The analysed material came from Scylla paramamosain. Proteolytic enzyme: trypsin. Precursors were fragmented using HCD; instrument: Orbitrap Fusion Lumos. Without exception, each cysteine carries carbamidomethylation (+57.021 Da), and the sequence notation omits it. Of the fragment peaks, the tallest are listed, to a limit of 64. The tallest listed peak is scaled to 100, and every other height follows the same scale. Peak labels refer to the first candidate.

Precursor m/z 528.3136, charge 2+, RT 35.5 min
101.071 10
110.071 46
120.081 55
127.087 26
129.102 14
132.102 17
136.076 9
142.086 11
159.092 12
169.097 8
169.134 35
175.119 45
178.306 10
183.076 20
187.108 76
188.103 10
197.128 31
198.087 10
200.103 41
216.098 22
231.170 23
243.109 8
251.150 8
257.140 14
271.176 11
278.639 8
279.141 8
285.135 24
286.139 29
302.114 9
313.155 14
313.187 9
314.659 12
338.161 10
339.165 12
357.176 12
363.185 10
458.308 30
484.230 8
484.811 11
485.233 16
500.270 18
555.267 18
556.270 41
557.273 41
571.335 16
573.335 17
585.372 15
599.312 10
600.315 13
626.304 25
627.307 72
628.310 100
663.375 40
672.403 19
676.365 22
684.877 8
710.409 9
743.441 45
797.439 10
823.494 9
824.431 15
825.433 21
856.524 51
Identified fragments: [(856.52, "y8"), (743.44, "y7"), (175.12, "y1"), (200.10, "b2"), (458.31, "y4"), (286.14, "internal-AVD"), (183.08, "b2-NH3"), (672.40, "y6"), (573.34, "y5"), (357.18, "internal-AVDA"), (271.18, "y2-NH3"), (101.07, "Q immonium"), (313.19, "b3")]
Candidate: AQLAVDAVLR
Posterior probability: 0.99
Mods: none
Molecular formula: C46H82N14O14
Share of listed intensity explained: 24%
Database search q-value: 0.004
Protein: T-complex protein 1 subunit beta (O3P69_019306, A0AAW0SX82)
Taxon: Scylla paramamosain
Termini: one end was not made by the enzyme
Stretches of unproven order: A1-Q2, A7-L9